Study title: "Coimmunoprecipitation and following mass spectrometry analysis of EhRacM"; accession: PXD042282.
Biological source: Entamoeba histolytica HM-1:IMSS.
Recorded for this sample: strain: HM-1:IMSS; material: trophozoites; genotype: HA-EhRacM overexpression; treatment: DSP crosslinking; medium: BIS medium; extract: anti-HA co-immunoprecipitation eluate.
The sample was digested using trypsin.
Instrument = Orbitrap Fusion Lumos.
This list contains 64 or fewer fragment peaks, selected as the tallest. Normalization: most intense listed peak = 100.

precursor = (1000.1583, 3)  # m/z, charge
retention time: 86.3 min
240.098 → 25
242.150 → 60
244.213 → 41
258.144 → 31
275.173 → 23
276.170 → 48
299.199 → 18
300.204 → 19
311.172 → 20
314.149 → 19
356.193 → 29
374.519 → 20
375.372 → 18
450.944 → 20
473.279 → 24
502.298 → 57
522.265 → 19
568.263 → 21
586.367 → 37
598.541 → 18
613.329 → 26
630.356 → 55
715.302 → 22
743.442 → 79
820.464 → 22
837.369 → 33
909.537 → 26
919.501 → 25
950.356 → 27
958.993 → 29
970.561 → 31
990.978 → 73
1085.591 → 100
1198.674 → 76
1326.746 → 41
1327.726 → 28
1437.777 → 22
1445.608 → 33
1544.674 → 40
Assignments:
275.17: y2
502.30: y4
630.36: y5
743.44: y6
970.56: y8
1085.59: y9
1198.67: y10
1326.75: y11
276.17: b2
1445.61: b13
1544.67: b14
258.14: y2-NH3
613.33: y5-NH3
1437.78: y12-NH3
356.19: b3-NH3
242.15: internal-QL
Top hit: FKPSFSM(+15.99)GPDDYGVQQLDNLLQNLQK 0.90
Modifications: oxidation on M7; Molecular formula: C133H204N34O43S; Calculated monoisotopic mass: 2997.4542 Da; Mass error: -0.4 ppm; Bond coverage: 11 of 25; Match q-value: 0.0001; From protein: non-specific serine/threonine protein kinase (EHI_044190, C4M791); Location: 1154-1179; Taxon: Entamoeba histolytica; Measured neutral mass: 2997.453 Da; Stretches of unproven order: F1-K2, P3-G13, N19-L20, N23-L24, Q25-K26